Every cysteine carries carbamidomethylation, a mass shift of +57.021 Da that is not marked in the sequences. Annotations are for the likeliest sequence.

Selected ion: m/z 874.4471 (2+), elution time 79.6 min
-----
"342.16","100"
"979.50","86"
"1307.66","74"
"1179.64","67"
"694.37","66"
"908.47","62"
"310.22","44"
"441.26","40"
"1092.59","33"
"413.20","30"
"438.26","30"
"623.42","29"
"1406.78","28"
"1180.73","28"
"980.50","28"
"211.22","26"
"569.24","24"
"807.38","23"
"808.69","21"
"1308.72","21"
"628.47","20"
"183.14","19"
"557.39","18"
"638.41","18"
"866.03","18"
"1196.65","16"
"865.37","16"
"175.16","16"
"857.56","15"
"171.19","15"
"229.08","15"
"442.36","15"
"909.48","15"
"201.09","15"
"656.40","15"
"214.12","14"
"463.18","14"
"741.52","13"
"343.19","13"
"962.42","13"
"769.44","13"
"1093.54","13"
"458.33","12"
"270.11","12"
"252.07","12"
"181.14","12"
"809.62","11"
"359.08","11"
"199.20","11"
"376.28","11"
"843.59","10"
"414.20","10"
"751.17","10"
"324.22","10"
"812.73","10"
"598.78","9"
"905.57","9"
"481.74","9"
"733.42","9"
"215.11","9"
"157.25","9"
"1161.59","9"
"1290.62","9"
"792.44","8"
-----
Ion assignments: y1 at 175.16 | y3 at 376.28 | y4 at 463.18 | y5 at 623.42 | y6 at 694.37 | y7 at 807.38 | y8 at 908.47 | y9 at 979.50 | y10 at 1092.59 | y11 at 1179.64 | y12 at 1307.66 | y13 at 1406.78 | b2 at 229.08 | b3 at 342.16 | b4 at 441.26 | b5 at 569.24 | b6 at 656.40 | b7 at 769.44 | y11-18 at 1161.59 | y12-17 at 1290.62 | b2-18 at 211.22 | b3-18 at 324.22 | b6-18 at 638.41 | a2 at 201.09 | a4 at 413.20 | a6 at 628.47 | a7 at 741.52 | precursor-18^2 at 865.37 | b4 13C at 442.36 | y8 13C at 909.48 | y9 13C at 980.50 | y10 13C at 1093.54 | y11 13C at 1180.73 | y12 13C at 1308.72
Peptide matches:
1. MPLVQSLATLACSSNR | confident
Modifications: only the fixed ones | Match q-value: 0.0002 | Neutral mass: 1746.880 Da | Stretches of unproven order: M1-P2, S14-N15

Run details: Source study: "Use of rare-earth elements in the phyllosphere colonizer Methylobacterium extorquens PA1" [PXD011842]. The biological source of the sample is Methylorubrum extorquens PA1. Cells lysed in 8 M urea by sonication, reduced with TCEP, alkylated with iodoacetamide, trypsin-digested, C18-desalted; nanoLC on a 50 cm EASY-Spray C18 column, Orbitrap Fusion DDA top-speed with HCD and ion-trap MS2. The sample: strain: PA1; material: bacterial cells. Proteolysis was carried out with trypsin. Peptides were fragmented with HCD and the spectra were recorded on Orbitrap Fusion. MS2 resolution: low (0.5 m/z tolerance).